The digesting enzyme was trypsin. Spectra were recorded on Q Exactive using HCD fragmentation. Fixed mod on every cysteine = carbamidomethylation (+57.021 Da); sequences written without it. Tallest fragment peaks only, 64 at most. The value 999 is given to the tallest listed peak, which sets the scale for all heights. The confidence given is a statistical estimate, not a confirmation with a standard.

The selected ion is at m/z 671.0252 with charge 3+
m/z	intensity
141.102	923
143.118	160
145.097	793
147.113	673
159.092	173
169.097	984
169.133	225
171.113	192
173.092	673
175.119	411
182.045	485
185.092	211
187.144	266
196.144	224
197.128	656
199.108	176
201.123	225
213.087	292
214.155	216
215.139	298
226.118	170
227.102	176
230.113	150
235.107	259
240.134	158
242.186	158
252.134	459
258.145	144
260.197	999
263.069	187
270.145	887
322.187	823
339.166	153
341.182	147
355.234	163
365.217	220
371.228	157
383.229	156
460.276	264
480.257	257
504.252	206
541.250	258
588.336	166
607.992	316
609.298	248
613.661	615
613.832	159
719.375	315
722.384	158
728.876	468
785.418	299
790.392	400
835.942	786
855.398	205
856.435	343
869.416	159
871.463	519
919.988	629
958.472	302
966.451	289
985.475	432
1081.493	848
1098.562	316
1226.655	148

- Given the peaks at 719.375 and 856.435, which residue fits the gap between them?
  The spacing of 137.060 matches histidine (H), whose residue mass is 137.059.

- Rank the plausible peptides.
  {"ATPATLTEKIEHMQAEIK": "99%"}

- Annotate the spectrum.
  147.113,y1
260.197,y2
460.276,y4
588.336,y5
719.375,y6
856.435,y7
985.475,y8
1098.562,y9
1226.655,y10
613.832,y10++
728.876,y12++
835.942,y14++
871.463,y15++
919.988,y16++
613.661,y16+++
173.092,b2
270.145,b3
341.182,b4
242.186,y2-H2O
371.228,y3-H2O
252.134,b3-H2O
145.097,a2
141.102,internal PA-CO
169.097,internal PA
171.113,internal TP-CO
187.144,internal TL-CO
197.128,internal TL-H2O
199.108,internal TP
215.139,internal TL
240.134,internal EK-H2O
258.145,internal EK
383.229,internal PATL